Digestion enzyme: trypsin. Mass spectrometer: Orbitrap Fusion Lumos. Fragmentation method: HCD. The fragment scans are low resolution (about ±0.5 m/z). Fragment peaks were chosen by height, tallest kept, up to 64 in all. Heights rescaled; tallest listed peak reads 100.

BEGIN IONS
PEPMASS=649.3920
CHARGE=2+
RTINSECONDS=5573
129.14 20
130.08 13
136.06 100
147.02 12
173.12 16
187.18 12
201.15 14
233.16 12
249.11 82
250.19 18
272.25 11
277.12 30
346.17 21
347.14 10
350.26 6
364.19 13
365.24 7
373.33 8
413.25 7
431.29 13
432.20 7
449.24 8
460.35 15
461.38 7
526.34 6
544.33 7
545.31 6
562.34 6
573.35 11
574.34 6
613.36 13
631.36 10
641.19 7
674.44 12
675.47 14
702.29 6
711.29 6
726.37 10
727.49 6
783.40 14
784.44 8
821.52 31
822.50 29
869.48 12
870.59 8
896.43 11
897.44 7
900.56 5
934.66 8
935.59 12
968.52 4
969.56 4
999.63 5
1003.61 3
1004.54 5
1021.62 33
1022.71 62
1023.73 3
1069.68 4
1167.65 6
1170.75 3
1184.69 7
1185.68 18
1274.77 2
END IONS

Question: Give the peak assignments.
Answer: 147.02 y(1) +K | 373.33 y(3) +LL | 460.35 y(4) +S | 573.35 y(5) +L | 674.44 y(6) +T | 821.52 y(7) +F | 934.66 y(8) +I | 1021.62 y(9) +S | 1184.69 y(10) +Y | 277.12 b(2) +IY | 364.19 b(3) +S | 129.14 y(1)-H2O | 1003.61 y(9)-H2O | 1004.54 y(9)-NH3 | 1167.65 y(10)-NH3 | 346.17 b(3)-H2O | 249.11 a(2) | 449.24 a(4) | 136.06 imm(Y)

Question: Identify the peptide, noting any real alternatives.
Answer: IYSIFTLSLLK
Chance of being right: 0.99